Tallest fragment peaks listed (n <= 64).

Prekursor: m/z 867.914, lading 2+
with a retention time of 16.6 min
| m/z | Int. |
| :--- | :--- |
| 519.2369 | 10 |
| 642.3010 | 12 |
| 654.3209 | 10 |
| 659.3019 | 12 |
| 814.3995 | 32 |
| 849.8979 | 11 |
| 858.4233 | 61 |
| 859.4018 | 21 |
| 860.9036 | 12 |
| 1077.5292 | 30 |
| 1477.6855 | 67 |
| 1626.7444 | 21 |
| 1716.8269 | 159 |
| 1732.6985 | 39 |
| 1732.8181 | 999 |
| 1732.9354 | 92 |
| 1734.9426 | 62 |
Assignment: EKPSTDPLYDTPDTR
Confidence: weak, 60%
Precursor neutral mass: 1733.813 Da
Peak labels:
precursor-NH3++	859.40
y9	1077.53
y13	1477.69

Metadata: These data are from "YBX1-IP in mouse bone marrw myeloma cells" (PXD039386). The material is from Mus musculus. The sample: material: bone marrow myeloma cells; treatment: immunoprecipitation with anti-YBX1 antibody; extract: YBX1 immunoprecipitate, in-gel trypsin digest. Proteolysis: trypsin. Spectra were acquired by CID fragmentation; the instrument was Q Exactive HF.